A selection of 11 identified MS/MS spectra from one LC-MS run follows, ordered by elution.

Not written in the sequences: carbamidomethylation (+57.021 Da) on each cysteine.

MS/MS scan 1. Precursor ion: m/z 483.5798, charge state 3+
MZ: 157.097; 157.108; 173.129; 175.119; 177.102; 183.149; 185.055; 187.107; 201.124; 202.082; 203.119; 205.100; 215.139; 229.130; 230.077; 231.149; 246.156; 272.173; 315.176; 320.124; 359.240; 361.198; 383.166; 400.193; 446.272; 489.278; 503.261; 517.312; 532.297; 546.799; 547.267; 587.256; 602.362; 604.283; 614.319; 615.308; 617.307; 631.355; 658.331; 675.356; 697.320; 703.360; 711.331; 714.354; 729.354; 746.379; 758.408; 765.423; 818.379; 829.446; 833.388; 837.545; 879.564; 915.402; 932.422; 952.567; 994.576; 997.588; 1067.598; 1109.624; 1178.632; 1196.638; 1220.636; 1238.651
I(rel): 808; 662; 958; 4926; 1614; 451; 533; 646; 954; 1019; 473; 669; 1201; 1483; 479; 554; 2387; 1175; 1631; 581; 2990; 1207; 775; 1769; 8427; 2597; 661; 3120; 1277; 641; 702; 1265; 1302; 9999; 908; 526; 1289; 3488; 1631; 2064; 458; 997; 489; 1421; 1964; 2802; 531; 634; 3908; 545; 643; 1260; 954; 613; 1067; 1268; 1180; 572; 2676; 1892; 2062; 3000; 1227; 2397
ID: GFRQDVDNASLAR, 0.99
Modifications: none
Formula: C60H97N21O21
Backbone bonds with an ion: 10 of 12
Order not shown by the fragments: G1-F2, Q4-D5
Peak identities: 604.283 b5; 446.272 y4; 175.119 y1; 818.379 b7; 631.355 y6; 517.312 y5; 359.240 y3; 746.379 y7; 246.156 y2; 729.354 y7-NH3; 400.193 internal RQD; 177.102 a2; 229.130 y2-NH3; 587.256 b5-NH3; 361.198 b3; 932.422 b8; 202.082 internal DN-CO; 173.129 internal SL-CO; 201.124 internal SL; 205.100 b2; 157.108 y1-H2O; 915.402 b8-NH3; 230.077 internal DN

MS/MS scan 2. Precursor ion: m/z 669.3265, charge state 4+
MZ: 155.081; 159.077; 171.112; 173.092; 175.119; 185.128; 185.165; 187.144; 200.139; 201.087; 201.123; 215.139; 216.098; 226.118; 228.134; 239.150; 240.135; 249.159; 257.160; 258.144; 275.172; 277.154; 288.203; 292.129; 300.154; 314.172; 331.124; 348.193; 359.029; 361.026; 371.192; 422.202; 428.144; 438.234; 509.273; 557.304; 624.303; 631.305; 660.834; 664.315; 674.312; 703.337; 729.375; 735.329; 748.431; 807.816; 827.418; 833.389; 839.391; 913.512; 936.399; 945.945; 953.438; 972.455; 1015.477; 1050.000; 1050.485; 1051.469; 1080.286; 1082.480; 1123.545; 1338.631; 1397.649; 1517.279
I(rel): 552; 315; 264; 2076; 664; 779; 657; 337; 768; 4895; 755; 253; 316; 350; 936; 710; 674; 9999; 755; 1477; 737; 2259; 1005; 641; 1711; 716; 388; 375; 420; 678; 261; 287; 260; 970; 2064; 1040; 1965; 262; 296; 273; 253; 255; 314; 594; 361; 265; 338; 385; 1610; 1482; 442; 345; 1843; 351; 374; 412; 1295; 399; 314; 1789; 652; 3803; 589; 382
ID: YLAEVASGDDKKTTIENSQDAYQK, 0.99
Modifications: none
Formula: C114H180N30O44
Backbone bonds with an ion: 12 of 23
Order not shown by the fragments: Y1-L2, E4-V5, A6-D10, T13-I15, S18-Q19, Q23-K24
Peak identities: 249.159 a2; 201.087 internal AE; 277.154 b2; 173.092 internal AE-CO; 509.273 y4; 624.303 y5; 953.438 y8; 1082.480 y9; 300.154 internal AEV; 839.391 y7; 258.144 y2-NH3; 438.234 y3; 185.128 internal LA; 257.160 y2-H2O; 275.172 y2; 314.172 internal LAE; 292.129 internal YQ; 735.329 y6-NH3; 1397.649 y12; 936.399 y8-NH3; 1050.000 y19²⁺; 331.124 internal ENS; 348.193 b3; 827.418 y14²⁺; 187.144 internal TI-CO; 216.098 internal SQ; 159.077 internal AS; 171.112 internal VA; 371.192 internal AEVA; 215.139 internal TI

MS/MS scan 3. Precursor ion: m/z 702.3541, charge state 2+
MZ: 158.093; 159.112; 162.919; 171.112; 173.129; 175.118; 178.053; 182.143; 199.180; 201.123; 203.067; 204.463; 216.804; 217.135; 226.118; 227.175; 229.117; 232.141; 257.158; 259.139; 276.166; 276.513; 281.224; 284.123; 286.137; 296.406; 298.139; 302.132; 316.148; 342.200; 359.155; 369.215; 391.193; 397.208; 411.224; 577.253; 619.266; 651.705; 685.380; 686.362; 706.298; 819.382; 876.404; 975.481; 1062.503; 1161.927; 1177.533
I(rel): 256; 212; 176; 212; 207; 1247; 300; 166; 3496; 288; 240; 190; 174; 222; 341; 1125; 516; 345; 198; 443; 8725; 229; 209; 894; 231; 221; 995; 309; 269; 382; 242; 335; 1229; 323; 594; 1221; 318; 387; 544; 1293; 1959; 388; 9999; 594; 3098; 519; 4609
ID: ILDSVGIEADDTR, 0.99
Modifications: none
Formula: C58H98N16O24
Backbone bonds with an ion: 9 of 12
Order not shown by the fragments: S4-V5, A9-D10
Peak identities: 876.404 y8; 276.166 y2; 1177.533 y11; 199.180 a2; 1062.503 y10; 706.298 y6; 175.118 y1; 391.193 y3; 577.253 y5; 227.175 b2; 298.139 internal LDS-H2O; 284.123 internal DSV-H2O; 411.224 b4-H2O; 229.117 internal LD; 259.139 y2-NH3; 819.382 y7; 342.200 b3; 302.132 internal DSV; 201.123 internal LD-CO; 316.148 internal LDS; 158.093 y1-NH3; 359.155 internal DSVG; 203.067 internal DS; 171.112 internal GI

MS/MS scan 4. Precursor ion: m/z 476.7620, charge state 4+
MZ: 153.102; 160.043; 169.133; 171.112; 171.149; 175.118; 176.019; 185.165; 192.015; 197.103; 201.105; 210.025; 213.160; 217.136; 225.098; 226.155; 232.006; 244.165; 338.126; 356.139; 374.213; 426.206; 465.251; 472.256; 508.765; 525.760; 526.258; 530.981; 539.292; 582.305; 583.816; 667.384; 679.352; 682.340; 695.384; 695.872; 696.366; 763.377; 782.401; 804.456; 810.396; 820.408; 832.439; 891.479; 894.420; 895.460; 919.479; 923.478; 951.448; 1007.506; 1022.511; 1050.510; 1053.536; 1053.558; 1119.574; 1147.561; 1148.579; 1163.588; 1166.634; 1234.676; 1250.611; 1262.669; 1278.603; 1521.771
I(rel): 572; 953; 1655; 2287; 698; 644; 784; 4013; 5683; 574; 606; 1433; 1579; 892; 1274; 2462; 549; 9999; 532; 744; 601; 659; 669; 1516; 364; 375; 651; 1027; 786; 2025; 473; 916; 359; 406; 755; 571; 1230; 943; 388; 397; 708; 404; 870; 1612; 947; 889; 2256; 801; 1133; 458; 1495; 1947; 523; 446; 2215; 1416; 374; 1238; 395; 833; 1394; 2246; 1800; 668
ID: AVVLMSHLGRPDGVPMPK, 0.90
Modifications: none
Formula: C84H142N24O22S2
Backbone bonds with an ion: 7 of 17
Order not shown by the fragments: A1-V2, V3-L4, S6-H7, G9-V14, P15-M16, P17-K18
Peak identities: 244.165 y2; 226.155 y2-H2O; 171.112 b2; 472.256 y4; 356.139 internal MSH; 1521.771 y14; 426.206 internal GRPD; 153.102 b2-H2O; 695.872 y13²⁺; 338.126 internal MSH-H2O; 583.816 y11²⁺; 1053.558 y10; 1166.634 y11

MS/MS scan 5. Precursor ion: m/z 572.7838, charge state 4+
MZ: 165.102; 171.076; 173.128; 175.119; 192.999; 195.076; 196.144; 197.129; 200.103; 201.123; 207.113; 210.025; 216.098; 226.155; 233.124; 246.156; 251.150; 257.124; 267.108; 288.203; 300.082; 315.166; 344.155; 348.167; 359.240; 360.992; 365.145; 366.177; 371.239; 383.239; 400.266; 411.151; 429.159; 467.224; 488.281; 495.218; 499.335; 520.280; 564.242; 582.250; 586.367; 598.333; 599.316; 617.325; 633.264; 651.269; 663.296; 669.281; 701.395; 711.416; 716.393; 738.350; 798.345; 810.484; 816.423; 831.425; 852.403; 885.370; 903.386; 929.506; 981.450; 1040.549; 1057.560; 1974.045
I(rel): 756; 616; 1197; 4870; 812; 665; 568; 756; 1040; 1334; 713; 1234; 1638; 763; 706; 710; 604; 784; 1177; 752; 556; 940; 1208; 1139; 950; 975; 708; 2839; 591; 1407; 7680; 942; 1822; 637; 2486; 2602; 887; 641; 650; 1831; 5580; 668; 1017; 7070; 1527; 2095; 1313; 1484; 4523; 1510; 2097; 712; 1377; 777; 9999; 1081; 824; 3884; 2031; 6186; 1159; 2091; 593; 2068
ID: DLHESSFSLSGAQIDDSVPKR, 0.99
Modifications: none
Formula: C97H154N28O36
Backbone bonds with an ion: 13 of 20
Order not shown by the fragments: D1-H3, F7-S8, L9-A12, P19-K20
Peak identities: 816.423 y7; 400.266 y3; 929.506 y8; 586.367 y5; 175.119 y1; 701.395 y6; 885.370 b8-H2O; 366.177 b3; 495.218 b4; 651.269 b6-H2O; 1040.549 y9-NH3; 903.386 b8; 582.250 b5; 216.098 internal SGA; 669.281 b6; 383.239 y3-NH3; 798.345 b7-H2O; 201.123 a2; 344.155 internal SGAQ; 267.108 internal HE; 348.167 b3-H2O; 200.103 internal AQ; 499.335 y4; 257.124 internal GAQ; 226.155 internal PK; 197.129 internal VP; 564.242 b5-H2O; 520.280 y9-H2O²⁺; 467.224 a4; 251.150 internal LH; 1057.560 y9

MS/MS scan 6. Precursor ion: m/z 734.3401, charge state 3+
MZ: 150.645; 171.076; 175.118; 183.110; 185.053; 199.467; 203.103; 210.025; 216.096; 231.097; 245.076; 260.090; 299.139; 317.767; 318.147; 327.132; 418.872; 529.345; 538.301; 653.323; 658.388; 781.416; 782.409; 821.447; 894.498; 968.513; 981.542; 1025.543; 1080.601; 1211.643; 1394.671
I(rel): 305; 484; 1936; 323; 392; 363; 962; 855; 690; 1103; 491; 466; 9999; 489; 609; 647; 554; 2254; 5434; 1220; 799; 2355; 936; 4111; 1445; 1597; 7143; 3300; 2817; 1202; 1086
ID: YYTSSSGDEMVSLKDYVTR, 0.98
Modifications: none
Formula: C95H145N23O35S
Backbone bonds with an ion: 9 of 18
Order not shown by the fragments: T3-E9, Y16-T18
Peak identities: 299.139 a2; 981.542 y8; 538.301 y4; 1080.601 y9; 781.416 y6; 175.118 y1; 894.498 y7; 653.323 y5; 1211.643 y10; 327.132 b2; 318.147 internal MVS; 245.076 internal DE

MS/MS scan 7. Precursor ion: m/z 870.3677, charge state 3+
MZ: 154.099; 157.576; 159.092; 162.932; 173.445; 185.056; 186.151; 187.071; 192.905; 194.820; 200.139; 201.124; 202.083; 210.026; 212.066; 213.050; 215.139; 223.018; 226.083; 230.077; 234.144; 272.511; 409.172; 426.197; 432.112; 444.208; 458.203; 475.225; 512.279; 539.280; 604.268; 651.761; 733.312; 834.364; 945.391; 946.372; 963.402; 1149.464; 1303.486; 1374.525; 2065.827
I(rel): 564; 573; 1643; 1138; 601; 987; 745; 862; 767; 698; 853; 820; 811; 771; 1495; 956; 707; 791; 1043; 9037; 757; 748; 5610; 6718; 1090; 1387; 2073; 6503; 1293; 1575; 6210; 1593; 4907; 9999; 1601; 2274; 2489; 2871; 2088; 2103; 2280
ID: DNLTLWTSDNQGDGEETEEGREN, 0.90
Modifications: none
Formula: C104H157N31O48
Backbone bonds with an ion: 8 of 22
Order not shown by the fragments: D1-N2, L3-T4, L5-D13, G14-E15, G20-N23
Peak identities: 834.364 y7; 230.077 b2; 426.197 b4-H2O; 475.225 y4; 604.268 y5; 409.172 y7-NH3²⁺; 733.312 y6; 1149.464 y10; 963.402 y8; 946.372 y8-NH3; 458.203 y4-NH3; 159.092 W immonium; 945.391 y8-H2O; 539.280 b5-H2O; 212.066 b2-H2O; 444.208 b4; 213.050 b2-NH3; 187.071 internal GE; 202.083 a2; 215.139 internal LT

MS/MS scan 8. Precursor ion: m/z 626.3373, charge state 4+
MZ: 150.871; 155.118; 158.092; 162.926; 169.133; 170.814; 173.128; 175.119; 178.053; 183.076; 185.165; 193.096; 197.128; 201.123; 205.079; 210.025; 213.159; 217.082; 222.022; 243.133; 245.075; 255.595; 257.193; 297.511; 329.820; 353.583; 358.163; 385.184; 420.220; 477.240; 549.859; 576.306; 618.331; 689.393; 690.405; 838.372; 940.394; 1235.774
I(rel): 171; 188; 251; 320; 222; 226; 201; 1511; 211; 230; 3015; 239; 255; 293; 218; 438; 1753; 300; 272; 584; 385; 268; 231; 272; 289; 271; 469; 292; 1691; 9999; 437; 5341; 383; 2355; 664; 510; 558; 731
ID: VLEDSDLKKTDIDEIVLVGGSTR, 0.90
Modifications: none
Formula: C107H184N28O40
Backbone bonds with an ion: 6 of 22
Order not shown by the fragments: V1-L2, E3-V16, G20-T22
Peak identities: 477.240 y5; 576.306 y6; 185.165 a2; 689.393 y7; 213.159 b2; 420.220 y4; 175.119 y1; 243.133 internal LE; 245.075 internal ED; 217.082 internal TD; 158.092 y1-NH3

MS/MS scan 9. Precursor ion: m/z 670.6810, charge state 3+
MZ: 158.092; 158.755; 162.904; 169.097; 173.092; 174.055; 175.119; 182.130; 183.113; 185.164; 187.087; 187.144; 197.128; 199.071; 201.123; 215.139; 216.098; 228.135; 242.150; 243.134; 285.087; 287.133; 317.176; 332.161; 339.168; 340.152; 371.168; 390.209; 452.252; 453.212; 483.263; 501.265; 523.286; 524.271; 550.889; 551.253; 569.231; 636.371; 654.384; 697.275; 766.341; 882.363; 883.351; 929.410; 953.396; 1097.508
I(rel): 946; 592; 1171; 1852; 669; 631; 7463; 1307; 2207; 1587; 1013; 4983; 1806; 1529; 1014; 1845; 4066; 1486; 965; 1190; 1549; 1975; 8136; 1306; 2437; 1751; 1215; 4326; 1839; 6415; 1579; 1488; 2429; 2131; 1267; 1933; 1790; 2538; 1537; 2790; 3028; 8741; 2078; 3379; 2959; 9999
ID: TITNAVITVPAYFNDSQR, 0.90
Modifications: none
Formula: C89H140N24O29
Backbone bonds with an ion: 7 of 17
Order not shown by the fragments: T1-I2, T3-A5, V6-V9, P10-A11, F13-D15, S16-Q17
Peak identities: 1097.508 y9; 175.119 y1; 187.144 a2; 390.209 y3; 929.410 y7; 766.341 y6; 287.133 internal TNA; 215.139 b2; 197.128 b2-H2O; 501.265 b5; 332.161 internal PAY; 158.092 y1-NH3

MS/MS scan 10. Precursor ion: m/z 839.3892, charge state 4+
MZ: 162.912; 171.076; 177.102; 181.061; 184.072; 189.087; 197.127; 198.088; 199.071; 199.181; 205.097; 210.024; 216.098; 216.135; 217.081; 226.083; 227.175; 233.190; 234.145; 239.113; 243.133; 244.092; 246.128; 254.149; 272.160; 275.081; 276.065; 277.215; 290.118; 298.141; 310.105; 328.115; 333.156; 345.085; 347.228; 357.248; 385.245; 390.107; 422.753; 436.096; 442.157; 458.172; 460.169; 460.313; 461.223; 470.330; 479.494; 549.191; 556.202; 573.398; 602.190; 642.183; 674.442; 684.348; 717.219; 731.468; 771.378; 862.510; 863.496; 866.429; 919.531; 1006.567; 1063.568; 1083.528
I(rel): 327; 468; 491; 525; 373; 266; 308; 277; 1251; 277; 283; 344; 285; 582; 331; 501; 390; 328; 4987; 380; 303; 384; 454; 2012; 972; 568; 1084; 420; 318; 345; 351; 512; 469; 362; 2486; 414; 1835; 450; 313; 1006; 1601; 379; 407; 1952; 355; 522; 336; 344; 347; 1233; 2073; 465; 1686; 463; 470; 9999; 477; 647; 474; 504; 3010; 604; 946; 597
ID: ESENCDCLQGFQLTHSLGGGTGSGMGTLLISK, 0.90
Modifications: only the fixed ones
Formula: C138H224N40O51S3
Backbone bonds with an ion: 12 of 31
Order not shown by the fragments: E1-S2, E3-N4, C5-T21, S31-K32
Peak identities: 731.468 y7; 234.145 y2; 919.531 y9; 347.228 y3; 602.190 b5-H2O; 254.149 internal GTL-H2O; 460.313 y4; 385.245 internal GTLL; 674.442 y6; 442.157 b4-H2O; 199.071 b2-H2O; 573.398 y5; 276.065 internal CD; 436.096 internal CDC; 272.160 internal GTL; 1063.568 y11; 862.510 y8; 1006.567 y10; 216.135 y2-H2O; 275.081 internal NC; 328.115 b3-H2O; 226.083 internal EN-H2O; 177.102 internal GF-CO; 717.219 b6-H2O; 333.156 internal QGF; 390.107 internal NCD; 460.169 b4; 227.175 internal LL; 244.092 internal EN; 239.113 internal TH; 217.081 b2; 290.118 internal MGT; 422.753 y8-H2O²⁺; 216.098 internal GGT; 205.097 internal GF; 198.088 internal GGT-H2O; 199.181 internal LL-CO; 189.087 a2

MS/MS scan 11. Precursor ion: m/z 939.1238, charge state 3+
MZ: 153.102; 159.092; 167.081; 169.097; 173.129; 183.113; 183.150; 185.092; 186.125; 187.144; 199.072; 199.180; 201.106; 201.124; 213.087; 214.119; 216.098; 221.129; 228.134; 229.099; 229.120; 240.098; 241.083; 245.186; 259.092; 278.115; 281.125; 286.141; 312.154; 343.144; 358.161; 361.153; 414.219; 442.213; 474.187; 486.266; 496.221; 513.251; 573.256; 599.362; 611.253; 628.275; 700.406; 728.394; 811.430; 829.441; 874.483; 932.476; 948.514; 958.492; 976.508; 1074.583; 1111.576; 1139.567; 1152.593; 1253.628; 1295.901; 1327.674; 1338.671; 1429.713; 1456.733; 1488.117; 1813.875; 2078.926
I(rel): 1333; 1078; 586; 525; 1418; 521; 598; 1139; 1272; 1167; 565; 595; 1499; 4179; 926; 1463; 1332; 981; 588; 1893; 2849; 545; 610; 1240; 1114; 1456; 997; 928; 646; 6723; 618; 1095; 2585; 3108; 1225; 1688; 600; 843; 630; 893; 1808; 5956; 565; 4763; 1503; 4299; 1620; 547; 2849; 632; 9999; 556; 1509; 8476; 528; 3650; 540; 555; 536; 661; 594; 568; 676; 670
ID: TLRDIETFYNTTVEEMPMNVADLI, 0.90
Modifications: none
Formula: C123H195N29O42S2
Backbone bonds with an ion: 9 of 23
Order not shown by the fragments: T1-R3, T11-D22
Peak identities: 976.508 b8; 1139.567 b9; 343.144 internal PMN; 628.275 internal PMNVAD; 728.394 b6; 829.441 b7; 1253.628 b10; 442.213 internal PMNV; 948.514 a8; 486.266 b4; 1111.576 a9; 811.430 b7-H2O; 186.125 b3²⁺; 245.186 y2; 474.187 internal MPMN; 187.144 a2; 286.141 internal VAD; 599.362 b5; 513.251 internal PMNVA; 958.492 b8-H2O; 358.161 internal DIE

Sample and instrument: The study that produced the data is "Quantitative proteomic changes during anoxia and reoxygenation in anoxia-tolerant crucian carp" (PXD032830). Sample conditions: organism: Carassius carassius. The peptides come from proteins digested with trypsin. Tandem mass spectra were obtained on Q Exactive.